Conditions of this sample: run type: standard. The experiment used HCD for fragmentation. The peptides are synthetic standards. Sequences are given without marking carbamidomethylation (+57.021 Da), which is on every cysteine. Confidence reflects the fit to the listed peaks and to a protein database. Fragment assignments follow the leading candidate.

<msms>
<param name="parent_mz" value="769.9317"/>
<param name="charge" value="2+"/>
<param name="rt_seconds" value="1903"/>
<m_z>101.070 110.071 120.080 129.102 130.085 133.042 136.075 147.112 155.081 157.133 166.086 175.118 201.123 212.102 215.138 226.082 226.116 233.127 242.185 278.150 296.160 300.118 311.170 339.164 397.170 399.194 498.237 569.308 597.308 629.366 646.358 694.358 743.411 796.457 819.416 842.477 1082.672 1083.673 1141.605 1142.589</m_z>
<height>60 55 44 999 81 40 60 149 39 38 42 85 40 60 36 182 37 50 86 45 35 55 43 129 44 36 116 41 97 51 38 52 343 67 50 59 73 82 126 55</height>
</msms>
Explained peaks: 147.11 (y1), 646.36 (y6), 743.41 (y7), 842.48 (y8), 1141.61 (y11), 796.46 (b8), 130.09 (y1-17), 129.10 (a2), 242.19 (a3), 278.15 (internal PPT-18), 296.16 (internal PPT), 300.12 (internal PSD), 498.24 (internal PPTMA), 597.31 (internal PPTMAV)
Putative peptide: VGLKPSDVPPTMAVK (probable)
Formula: C69H119N17O20S
Precursor mass error: -3.2 ppm
Share of listed intensity explained: 60%